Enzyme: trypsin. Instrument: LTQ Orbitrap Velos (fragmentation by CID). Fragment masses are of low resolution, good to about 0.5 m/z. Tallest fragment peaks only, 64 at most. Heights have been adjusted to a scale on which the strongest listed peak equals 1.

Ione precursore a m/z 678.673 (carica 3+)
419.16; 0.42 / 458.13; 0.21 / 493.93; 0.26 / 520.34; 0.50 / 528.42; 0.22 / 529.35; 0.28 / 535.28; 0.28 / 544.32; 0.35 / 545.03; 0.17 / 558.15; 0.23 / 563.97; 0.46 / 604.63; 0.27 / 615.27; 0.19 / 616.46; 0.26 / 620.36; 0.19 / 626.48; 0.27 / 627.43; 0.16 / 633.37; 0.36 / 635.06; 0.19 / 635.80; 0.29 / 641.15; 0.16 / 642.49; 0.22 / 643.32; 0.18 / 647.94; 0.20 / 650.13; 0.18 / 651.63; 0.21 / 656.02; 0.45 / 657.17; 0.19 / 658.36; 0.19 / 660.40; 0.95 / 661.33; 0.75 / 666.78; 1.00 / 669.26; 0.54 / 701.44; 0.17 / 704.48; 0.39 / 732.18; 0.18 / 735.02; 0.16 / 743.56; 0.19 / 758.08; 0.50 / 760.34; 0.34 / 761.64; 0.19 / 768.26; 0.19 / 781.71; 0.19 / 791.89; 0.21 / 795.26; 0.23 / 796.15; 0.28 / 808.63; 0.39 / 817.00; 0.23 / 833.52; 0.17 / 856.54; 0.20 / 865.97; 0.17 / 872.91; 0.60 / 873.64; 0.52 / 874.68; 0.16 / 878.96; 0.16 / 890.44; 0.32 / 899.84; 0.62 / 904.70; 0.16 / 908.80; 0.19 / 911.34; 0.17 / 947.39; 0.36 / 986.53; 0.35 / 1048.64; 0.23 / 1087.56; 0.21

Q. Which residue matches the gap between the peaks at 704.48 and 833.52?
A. The interval measures 129.04 and matches glutamate (E), residue mass 129.04.

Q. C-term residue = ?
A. Arginine, R.

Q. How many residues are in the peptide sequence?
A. Residues: 19.

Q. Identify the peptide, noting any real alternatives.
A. AM[Oxidation]IEDIAILTGGEAITEDR
ID confidence: 99%

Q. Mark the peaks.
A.
419.16  y3+
520.34  y4+
633.37  y5+
704.48  y6+
833.52  y7+
890.44  y8+
947.39  y9+
1048.64  y10+
908.80  y17++
760.34  b7+
986.53  b9+
493.93  b9++
1087.56  b10+
544.32  b10++
701.44  b14++
758.08  b15++
808.63  b16++
872.91  b17++
563.97  b11-H2O++

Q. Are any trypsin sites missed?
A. Count: 0.

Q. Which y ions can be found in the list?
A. y3, y4, y5, y6, y7, y8, y9, y10 and y17.

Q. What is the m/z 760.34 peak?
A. Ion: b7+. m/z: 760.34. Corresponds to the first 7 residues (AMIEDIA), charge 1+.

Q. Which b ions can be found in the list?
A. b7, b9, b10, b14, b15, b16 and b17.